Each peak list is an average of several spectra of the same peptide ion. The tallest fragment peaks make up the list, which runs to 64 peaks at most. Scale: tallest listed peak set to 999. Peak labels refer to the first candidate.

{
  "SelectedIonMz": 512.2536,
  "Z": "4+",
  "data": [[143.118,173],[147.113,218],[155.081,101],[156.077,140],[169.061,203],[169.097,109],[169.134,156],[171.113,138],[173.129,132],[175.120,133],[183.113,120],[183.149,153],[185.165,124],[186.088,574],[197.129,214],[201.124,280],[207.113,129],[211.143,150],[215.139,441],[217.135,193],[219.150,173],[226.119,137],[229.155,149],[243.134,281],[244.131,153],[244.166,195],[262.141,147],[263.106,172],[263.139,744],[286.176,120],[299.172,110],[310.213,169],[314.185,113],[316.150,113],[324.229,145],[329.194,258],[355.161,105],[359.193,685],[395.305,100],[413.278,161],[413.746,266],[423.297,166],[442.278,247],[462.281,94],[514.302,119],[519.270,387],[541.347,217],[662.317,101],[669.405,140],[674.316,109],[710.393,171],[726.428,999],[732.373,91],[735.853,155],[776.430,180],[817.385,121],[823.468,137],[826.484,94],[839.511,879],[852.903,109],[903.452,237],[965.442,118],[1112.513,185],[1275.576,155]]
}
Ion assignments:
y1: 147.113
y2: 262.141
y3: 359.193
y11 2+: 662.317
y12 2+: 735.853
y13 2+: 817.385
y14 2+: 852.903
b2: 243.134
y2-H2O: 244.131
a2: 215.139
Likeliest peptide: LEVAYFDQHRAELDPDK [0.99]
Monoisotopic mass: 2044.9854 Da; Share of listed intensity explained: 18%; Backbone bonds with an ion: 8 of 16; Taxon: Escherichia coli

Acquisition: The sample is from Escherichia coli. Acquired with HCD fragmentation.